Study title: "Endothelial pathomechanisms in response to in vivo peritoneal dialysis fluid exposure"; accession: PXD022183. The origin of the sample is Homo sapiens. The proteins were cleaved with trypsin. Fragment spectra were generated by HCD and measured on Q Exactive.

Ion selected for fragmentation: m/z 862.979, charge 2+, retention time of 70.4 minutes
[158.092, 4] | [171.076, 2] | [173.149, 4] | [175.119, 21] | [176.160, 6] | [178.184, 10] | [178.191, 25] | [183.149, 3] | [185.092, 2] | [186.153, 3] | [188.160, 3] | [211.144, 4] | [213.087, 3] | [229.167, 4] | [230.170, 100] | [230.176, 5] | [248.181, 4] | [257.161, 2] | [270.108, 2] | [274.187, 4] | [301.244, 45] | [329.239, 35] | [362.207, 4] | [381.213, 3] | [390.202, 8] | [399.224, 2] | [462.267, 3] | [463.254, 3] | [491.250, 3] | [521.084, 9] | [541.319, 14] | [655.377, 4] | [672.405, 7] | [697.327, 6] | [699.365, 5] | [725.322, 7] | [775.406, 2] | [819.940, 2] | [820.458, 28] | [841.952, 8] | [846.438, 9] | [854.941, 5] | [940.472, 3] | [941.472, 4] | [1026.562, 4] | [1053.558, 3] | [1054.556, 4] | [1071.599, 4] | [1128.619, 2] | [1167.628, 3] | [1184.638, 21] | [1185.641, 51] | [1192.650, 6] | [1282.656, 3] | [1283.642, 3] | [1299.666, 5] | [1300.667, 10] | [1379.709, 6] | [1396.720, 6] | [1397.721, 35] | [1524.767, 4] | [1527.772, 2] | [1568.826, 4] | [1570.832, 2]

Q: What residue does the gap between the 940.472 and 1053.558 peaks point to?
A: They sit 113.086 apart, and that matches leucine or isoleucine (L/I) (residue mass 113.084).

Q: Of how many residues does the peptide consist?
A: 17 residues in total.

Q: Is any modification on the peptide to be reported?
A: Yes, the peptide carries a TMT 6/10/11-plex tag on the N-terminus and deamidation on N3.

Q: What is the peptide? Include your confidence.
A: [+229.1629]-VPN[+0.9840]GGGGGGGLPISTVR
P(correct): 0.99

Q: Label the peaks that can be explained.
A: 158.092 = y1-17, 175.119 = y1, 230.170 = tag ion, 257.161 = y2-17, 270.108 = int. PN[+0.9840]G, 274.187 = y2, 301.244 = a1, 329.239 = b1, 399.224 = int. PIST, 462.267 = y4, 541.319 = b3, 655.377 = y6-17, 672.405 = y6, 940.472 = b10, 1053.558 = b11, 1054.556 = b11 isotope, 1184.638 = y14, 1299.666 = y15, 1396.720 = y16

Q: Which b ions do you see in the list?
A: b1, b3, b10 and b11.

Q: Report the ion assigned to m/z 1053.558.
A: m/z 1053.558 is b11: the first 11 residues (VPNGGGGGGGL), charge 1+.

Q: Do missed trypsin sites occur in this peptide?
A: No missed cleavages.

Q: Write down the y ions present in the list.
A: y1, y2, y4, y6, y14, y15 and y16.